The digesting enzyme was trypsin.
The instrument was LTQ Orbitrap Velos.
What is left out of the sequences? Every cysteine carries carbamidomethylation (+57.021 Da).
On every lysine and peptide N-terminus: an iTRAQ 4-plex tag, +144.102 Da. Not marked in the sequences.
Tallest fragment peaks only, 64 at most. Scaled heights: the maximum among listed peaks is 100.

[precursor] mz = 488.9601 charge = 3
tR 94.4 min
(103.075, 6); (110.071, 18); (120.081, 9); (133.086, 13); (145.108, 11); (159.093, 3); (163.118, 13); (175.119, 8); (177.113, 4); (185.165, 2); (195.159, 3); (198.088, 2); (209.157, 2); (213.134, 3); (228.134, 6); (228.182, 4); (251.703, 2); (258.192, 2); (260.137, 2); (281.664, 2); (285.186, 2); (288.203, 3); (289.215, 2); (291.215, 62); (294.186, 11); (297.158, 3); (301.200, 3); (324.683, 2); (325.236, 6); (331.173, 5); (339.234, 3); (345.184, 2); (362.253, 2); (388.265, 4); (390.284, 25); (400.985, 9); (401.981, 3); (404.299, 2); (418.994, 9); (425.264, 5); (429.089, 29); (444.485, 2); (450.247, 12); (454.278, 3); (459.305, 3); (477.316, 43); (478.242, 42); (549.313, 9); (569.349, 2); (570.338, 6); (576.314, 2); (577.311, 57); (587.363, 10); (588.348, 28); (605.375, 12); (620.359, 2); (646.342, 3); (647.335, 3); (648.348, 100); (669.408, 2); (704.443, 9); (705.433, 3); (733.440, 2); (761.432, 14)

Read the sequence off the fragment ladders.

Precursor (3+) at m/z 488.9601: neutral mass 1463.858 Da.

y ions read from the C-terminal end; the starting point is water plus a proton (19.018):
y1 291.215: +272.197 = K(+144.10)
y2 390.284: +99.069 = V
y3 477.316: +87.032 = S
y4 605.375: +128.059 = Q
y5 704.443: +99.068 = V
Subtract the last y ion from the whole peptide (MH+): 760.42 = an unassigned stretch

Starting from a proton (1.007), the b series reads from the N-terminus:
b1 260.137: +259.130 = D with the terminal +144.10
b2 331.173: +71.036 = A
b3 478.242: +147.069 = F
b4 577.311: +99.069 = V
b5 648.348: +71.037 = A
b6 761.432: +113.084 = L/I

Match: DAFVAIVQSVK, calculated mass 1463.859 Da. These steps cannot tell L from I.

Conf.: very strong, 99%
Ions assigned: 291.215 (y1); 390.284 (y2); 477.316 (y3); 605.375 (y4); 704.443 (y5); 260.137 (b1); 331.173 (b2); 478.242 (b3); 577.311 (b4); 648.348 (b5); 761.432 (b6); 459.305 (y3-H2O); 587.363 (y4-H2O); 588.348 (y4-NH3); 294.186 (y4-H2O++); 450.247 (a3); 549.313 (a4); 733.440 (a6); 228.134 (int(VQ)); 120.081 (imm. F); 145.108 (intact tag)